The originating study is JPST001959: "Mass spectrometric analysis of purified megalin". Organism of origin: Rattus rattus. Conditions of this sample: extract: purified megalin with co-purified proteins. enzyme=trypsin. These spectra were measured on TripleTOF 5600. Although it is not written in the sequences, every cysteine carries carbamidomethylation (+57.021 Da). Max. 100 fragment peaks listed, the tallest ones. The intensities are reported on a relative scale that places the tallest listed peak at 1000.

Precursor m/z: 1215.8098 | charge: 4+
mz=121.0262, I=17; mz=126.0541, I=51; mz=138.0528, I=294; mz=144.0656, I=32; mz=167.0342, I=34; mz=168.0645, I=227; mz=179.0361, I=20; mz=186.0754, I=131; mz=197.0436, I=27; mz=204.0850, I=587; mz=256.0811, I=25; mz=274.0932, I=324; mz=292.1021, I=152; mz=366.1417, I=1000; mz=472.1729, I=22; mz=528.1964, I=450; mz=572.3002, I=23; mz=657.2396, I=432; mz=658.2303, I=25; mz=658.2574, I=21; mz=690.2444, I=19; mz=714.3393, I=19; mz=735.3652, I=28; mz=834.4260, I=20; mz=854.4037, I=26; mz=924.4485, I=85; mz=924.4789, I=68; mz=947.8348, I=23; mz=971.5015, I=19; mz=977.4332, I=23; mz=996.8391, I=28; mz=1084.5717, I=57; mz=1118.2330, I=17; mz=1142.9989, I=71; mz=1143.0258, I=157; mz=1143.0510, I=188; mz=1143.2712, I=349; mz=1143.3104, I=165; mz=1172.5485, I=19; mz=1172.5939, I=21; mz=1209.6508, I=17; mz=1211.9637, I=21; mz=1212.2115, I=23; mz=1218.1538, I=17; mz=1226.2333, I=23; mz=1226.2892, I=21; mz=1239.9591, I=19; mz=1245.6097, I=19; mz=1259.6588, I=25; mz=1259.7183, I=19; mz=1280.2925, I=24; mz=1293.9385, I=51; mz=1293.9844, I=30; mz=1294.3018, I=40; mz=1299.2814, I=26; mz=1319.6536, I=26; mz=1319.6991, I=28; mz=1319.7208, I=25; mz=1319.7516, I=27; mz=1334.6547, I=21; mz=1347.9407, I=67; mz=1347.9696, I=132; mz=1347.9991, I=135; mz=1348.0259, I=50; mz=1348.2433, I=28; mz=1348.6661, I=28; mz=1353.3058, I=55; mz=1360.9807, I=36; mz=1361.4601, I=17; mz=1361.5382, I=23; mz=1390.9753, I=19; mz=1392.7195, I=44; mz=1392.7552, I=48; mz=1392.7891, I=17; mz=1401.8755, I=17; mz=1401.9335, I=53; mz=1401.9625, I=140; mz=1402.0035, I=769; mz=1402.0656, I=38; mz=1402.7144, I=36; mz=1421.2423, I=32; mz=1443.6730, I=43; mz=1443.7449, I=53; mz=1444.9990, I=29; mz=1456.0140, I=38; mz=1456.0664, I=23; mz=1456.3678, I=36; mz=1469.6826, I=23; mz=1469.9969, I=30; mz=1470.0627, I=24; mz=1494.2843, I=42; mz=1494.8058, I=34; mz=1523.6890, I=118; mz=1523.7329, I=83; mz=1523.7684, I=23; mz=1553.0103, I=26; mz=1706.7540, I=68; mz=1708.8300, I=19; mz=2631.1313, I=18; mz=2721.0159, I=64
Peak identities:
572.30  y4
735.37  y5 +Y
834.43  y6 +V
971.50  y7 +H
1084.57  y8 +I
1443.74  y11 +PFD
138.05  ox HexNAc fragment
144.07  ox HexNAc fragment
168.06  ox HexNAc-2H2O
186.08  ox HexNAc-H2O
204.09  ox HexNAc
274.09  ox NeuAc-H2O
292.10  ox NeuAc
366.14  ox HexHexNAc
528.20  ox Hex2HexNAc
657.24  ox HexHexNAcNeuAc
947.83  Y2^3+
1218.15  Y0^2+
1319.70  Y1^2+
1392.72  Y1+Fuc^2+
1421.24  Y2^2+
1494.28  Y2+Fuc^2+
Sequence: VVLVNTTHKPFDIHVYHPYR carrying about 2425 Da of N-glycan of unsettled composition (confidence 90%)
Neutral mass: 4859.210 Da